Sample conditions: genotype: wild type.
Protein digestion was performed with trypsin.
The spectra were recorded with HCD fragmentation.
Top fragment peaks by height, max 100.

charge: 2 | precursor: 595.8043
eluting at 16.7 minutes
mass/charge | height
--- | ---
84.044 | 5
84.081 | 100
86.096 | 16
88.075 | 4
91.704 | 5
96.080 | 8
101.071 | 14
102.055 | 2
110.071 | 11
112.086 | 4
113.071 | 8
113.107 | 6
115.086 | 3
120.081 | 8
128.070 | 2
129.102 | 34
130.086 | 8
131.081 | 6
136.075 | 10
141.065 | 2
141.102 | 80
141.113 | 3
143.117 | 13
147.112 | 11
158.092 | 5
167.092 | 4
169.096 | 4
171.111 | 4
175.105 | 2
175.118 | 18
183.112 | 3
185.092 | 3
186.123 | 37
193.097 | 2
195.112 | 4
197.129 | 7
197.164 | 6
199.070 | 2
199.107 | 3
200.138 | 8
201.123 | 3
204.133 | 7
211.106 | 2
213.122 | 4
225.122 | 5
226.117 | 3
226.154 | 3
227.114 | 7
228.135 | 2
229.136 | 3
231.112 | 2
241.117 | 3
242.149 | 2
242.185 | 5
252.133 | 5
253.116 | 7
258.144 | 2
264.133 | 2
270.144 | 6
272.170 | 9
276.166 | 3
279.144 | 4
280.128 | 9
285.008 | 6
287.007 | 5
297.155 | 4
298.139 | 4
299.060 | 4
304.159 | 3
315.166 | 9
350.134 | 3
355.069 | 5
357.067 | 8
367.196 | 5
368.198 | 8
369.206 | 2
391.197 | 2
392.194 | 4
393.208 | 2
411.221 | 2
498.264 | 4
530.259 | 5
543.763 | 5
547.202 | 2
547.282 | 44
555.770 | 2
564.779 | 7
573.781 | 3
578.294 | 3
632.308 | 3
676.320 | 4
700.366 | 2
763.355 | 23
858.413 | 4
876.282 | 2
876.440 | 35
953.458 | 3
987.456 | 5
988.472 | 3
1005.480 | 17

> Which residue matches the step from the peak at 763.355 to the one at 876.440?
Gap: 113.085 | Match: leucine or isoleucine (L/I) | Residue mass: 113.084

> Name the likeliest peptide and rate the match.
[Carbamidomethyl]-KELSEPSSTR
ID confidence: strong, 85%
Alternative assignments: K[Carbamidomethyl]ELSEPSSTR - very weak, 5%

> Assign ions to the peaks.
{"84.081": "imm. K-17", "547.282": "y5", "186.123": "b1", "876.440": "y8", "763.355": "y7", "175.118": "y1", "1005.480": "y9", "86.096": "imm. L/I", "315.166": "b2", "530.259": "y5-17", "84.044": "imm. E-18", "158.092": "y1-17", "676.320": "y6", "298.139": "b2-17", "297.155": "b2-18", "112.086": "imm. R-17", "276.166": "y2", "102.055": "imm. E", "411.221": "b3-17"}

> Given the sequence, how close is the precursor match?
The computed m/z is 595.8042; the error is therefore +0.1 ppm.

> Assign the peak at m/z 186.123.
The m/z 186.123 peak is b1, meaning the first residue (K), charge 1+.

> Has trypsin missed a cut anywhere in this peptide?
Yes; the enzyme missed 1, after K1.